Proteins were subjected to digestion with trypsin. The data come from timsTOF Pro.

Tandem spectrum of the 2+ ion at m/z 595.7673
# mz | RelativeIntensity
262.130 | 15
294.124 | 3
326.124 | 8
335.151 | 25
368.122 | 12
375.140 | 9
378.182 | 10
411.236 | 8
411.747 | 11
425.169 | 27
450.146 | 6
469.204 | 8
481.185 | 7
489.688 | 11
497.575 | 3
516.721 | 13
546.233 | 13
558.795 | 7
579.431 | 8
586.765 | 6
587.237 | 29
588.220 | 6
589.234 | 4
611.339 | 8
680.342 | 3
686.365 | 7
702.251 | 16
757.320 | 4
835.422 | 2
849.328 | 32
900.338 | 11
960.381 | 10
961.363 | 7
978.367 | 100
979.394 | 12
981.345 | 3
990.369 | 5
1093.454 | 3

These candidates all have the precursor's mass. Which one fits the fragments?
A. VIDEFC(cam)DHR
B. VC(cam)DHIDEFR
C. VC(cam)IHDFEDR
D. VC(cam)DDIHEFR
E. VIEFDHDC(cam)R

Candidate E. Matched b and y ions by option: 5 for A, 2 for B, 1 for C, 2 for D and 9 for E.

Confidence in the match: near certain, 99%
Peak annotations:
y4++ 294.124
y2 335.151
internal-DHD 368.122
y6++ 425.169
y7-NH3++ 481.185
y7++ 489.688
y8++ 546.233
precursor-H2O++ 586.765
y4 587.237
y5 702.251
y6 849.328
y7-H2O 960.381
y7-NH3 961.363
y7 978.367